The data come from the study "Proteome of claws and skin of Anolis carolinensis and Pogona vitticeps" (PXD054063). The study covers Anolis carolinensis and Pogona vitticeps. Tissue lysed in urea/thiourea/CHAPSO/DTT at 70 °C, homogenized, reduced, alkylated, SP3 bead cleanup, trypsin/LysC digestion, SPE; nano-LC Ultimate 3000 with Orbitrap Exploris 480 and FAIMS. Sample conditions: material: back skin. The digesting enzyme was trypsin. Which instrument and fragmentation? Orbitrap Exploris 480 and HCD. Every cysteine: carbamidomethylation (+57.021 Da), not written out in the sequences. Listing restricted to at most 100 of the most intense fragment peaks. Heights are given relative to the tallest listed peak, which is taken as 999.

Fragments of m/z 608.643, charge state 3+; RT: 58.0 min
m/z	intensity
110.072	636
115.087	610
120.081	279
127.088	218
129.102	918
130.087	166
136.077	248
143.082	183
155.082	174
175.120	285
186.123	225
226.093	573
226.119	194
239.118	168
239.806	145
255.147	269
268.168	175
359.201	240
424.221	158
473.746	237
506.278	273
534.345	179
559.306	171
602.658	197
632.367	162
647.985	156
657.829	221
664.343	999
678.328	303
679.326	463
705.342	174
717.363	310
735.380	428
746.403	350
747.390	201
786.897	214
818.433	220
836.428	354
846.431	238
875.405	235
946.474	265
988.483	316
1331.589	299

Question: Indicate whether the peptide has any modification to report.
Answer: The answer is no.

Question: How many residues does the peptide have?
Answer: It contains 17 residues.

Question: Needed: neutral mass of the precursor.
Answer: The neutral mass is 1822.907 Da, from (m/z − 1.00728) × 3.

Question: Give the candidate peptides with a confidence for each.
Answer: AAMVTHTYLTAGTFSPR
Certainty: 99%

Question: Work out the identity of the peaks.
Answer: 175.120: y1 | 359.201: y3 | 506.278: y4 | 664.343: y6 | 735.380: y7 | 836.428: y8 | 143.082: b2 | 875.405: b8 | 988.483: b9 | 255.147: y2-NH3 | 717.363: y7-H2O | 115.087: a2 | 110.072: H immonium | 120.081: F immonium | 136.077: Y immonium